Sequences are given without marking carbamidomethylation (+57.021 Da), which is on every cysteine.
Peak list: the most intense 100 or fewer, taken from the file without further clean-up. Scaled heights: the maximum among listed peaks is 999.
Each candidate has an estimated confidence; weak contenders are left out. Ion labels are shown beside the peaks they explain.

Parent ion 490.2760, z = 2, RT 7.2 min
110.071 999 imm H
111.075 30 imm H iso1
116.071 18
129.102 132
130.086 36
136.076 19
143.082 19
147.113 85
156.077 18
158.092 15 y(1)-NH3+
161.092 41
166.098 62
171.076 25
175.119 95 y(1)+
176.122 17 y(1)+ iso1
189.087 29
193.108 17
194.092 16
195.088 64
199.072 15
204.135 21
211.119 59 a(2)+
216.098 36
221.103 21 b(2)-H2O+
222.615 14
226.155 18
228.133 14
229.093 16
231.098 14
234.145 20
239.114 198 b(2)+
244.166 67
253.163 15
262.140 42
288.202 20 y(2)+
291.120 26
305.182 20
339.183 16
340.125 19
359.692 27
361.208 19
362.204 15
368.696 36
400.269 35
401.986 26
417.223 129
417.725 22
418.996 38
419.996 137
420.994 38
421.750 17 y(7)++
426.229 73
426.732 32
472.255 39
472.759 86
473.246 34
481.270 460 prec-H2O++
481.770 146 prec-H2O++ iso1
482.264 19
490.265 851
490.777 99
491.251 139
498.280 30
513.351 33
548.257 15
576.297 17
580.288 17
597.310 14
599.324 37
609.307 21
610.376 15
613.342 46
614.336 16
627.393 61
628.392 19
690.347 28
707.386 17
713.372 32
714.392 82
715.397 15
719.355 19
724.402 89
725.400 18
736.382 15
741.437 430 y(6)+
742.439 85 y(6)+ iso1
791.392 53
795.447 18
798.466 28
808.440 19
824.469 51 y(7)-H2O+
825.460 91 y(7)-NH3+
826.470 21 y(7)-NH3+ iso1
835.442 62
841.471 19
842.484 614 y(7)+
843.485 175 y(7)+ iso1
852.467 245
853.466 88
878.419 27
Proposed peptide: HTRPAELR, 0.60 / HTPRAELR, 0.10
Two adjacent residues could be the other way round.
Observed mass: 978.537 Da

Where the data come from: The sample comes from Homo sapiens. Conditions of this sample: strain: HEK293T; material: cells; genotype: overexpression of Flag-tagged Amuc_2172; treatment: bait: Flag-Amuc_2172; extract: anti-Flag immunoprecipitation. The proteins underwent trypsin digestion. The mass spectrometer used was Orbitrap Fusion Lumos, with HCD as the fragmentation method.